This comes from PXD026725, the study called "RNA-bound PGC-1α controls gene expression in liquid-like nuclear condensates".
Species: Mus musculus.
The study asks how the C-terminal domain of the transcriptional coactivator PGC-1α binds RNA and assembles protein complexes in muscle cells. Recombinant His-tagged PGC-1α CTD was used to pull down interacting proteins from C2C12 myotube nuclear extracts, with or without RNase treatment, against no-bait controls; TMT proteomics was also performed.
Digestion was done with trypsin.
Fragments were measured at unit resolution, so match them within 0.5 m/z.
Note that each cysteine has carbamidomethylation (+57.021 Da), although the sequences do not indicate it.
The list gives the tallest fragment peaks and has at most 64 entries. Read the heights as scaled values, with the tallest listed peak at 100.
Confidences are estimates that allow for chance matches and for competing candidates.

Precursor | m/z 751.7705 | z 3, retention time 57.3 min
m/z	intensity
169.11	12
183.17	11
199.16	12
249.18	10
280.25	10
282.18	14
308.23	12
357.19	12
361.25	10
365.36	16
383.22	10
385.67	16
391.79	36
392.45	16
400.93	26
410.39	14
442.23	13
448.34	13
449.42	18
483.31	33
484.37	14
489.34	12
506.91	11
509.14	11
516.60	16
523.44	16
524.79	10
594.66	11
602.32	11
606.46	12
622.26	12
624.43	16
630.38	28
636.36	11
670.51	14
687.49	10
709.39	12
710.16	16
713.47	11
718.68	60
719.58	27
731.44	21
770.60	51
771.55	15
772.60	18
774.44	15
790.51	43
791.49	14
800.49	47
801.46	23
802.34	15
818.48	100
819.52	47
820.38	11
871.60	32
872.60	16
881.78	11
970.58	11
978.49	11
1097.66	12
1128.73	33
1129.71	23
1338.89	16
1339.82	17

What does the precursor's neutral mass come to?
With 1.00728 as the proton mass, (m/z − 1.00728) × 3 = 2252.290 Da.

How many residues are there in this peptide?
22 residues in total.

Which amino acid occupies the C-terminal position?
Lysine (K).

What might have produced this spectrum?
1. RSPAAFTSPPIGTVTPALKLTK (confidence 0.99)

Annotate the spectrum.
{"361.25": "y3", "489.34": "y4", "770.60": "y7", "871.60": "y8", "970.58": "y9", "1128.73": "y11", "1338.89": "y13", "718.68": "y14++", "483.31": "b5", "630.38": "b6", "731.44": "b7", "818.48": "b8", "506.91": "b10++", "713.47": "b7-H2O", "800.49": "b8-H2O", "602.32": "y5 or a6", "790.51": "a8 or b16++", "484.37": "b5 13C", "771.55": "y7 13C", "819.52": "b8 13C", "872.60": "y8 13C", "1129.71": "y11 13C"}

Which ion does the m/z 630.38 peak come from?
The signal at m/z 630.38 is annotated b6: the first 6 residues (RSPAAF), charge 1+.